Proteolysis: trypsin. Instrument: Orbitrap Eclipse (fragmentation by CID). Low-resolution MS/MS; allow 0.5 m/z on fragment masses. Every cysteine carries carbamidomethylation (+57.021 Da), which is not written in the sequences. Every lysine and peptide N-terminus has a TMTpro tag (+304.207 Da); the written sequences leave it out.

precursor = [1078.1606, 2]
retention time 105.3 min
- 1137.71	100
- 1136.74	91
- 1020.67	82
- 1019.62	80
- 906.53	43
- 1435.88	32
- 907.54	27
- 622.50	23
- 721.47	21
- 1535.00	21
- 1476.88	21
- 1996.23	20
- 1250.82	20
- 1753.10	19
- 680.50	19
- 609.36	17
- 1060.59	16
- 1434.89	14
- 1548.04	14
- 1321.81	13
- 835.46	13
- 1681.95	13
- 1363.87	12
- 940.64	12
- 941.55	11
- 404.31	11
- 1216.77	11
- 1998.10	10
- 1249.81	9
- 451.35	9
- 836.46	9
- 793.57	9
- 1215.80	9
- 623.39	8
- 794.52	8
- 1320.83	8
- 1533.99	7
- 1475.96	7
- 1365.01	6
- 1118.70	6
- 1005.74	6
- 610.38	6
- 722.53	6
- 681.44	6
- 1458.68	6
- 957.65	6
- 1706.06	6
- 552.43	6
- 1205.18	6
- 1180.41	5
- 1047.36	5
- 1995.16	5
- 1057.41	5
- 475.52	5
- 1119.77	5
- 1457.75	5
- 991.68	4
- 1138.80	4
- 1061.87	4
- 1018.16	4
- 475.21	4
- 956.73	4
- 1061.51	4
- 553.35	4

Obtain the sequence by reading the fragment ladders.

Neutral precursor mass: 2154.307 Da, from m/z 1078.1606 at charge 2+.

Starting from water plus a proton (19.018), the y series reads from the C-terminus:
y1 451.35: +432.33 = K(+304.21)
y2 552.43: +101.08 = T
y3 609.36: +56.93 = G
y4 680.50: +71.14 = A
y5 793.57: +113.07 = L/I
y6 940.64: +147.07 = F
y8 1136.74: +196.10 = a gap that may be P + V (this step gives no order)
y9 1249.81: +113.07 = L/I
y10 1320.83: +71.02 = A
y11 1434.89: +114.06 = N
y12 1533.99: +99.10 = V
From the last y ion up to MH+: 621.32 = a gap that may be M + W, after taking off the terminal +304.21 (this step gives no order)

b series (read from the N-terminus; start 1.007, a proton):
b1 404.31: +403.30 = V with the terminal +304.21
b2 475.52: +71.21 = A
b3 622.50: +146.98 = F
b4 721.47: +98.97 = V
b5 835.46: +113.99 = N
b6 906.53: +71.07 = A
b7 1019.62: +113.09 = L/I
b9 1215.80: +196.18 = a gap that may be P + V (this step gives no order)
b11 1475.96: +260.16 = a gap that may be E + M, or F + L/I, or L/I + M(+15.99), or P + Y (this step gives no order)

Sequence with mass gaps: VAFVNAL[196.18 Da]FLAGTK. L is written for L/I.

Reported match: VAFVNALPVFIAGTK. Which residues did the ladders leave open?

196.18 = PV (calculated 196.121)
Total: 2154.306 Da calculated, 2154.307 Da from the precursor.

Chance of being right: 99%
Marked peaks:
404.31  b1
451.35  y1
475.52  b2
552.43  y2
609.36  y3
610.38  y3 isotope
622.50  b3
623.39  b3 isotope
680.50  y4
681.44  y4 isotope
721.47  b4
722.53  b4 isotope
793.57  y5
835.46  b5
836.46  b5 isotope
906.53  b6
907.54  b6 isotope
940.64  y6
991.68  a7
1019.62  b7
1118.70  y8-H2O
1136.74  y8
1215.80  b9
1249.81  y9
1320.83  y10
1434.89  y11
1475.96  b11
1533.99  y12